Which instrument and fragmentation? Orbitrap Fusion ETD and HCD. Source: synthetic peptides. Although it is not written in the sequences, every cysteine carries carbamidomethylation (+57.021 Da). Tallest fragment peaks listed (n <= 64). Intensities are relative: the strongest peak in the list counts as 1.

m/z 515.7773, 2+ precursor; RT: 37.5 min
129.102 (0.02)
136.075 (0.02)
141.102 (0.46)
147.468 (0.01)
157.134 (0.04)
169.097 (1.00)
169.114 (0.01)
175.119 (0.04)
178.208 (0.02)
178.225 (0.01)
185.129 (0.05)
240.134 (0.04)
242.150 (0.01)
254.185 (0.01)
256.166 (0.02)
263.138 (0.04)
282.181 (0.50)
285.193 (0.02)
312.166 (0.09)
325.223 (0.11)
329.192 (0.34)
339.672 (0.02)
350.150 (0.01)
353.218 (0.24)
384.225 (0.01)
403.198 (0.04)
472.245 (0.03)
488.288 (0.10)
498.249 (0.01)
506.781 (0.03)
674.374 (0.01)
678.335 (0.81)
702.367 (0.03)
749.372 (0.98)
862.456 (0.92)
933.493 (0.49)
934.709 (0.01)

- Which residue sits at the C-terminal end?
  Arginine (R).

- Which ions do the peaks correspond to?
  imm. Y: 136.075
a2: 141.102
int. AL-28: 157.134
b2: 169.097
y1: 175.119
int. AL: 185.129
a3: 254.185
int. ALA: 256.166
b3: 282.181
y3-17: 312.166
a4: 325.223
y3: 329.192
y5^2+: 339.672
int. YW: 350.150
b4: 353.218
y4-17: 498.249
a6: 674.374
y5: 678.335
b6: 702.367
y6: 749.372
y7: 862.456
y8: 933.493

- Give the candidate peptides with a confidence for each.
  #1 PALAYWPGR | 0.99

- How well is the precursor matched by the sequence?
  Compared with the calculated m/z (515.7771), the error amounts to +0.4 ppm.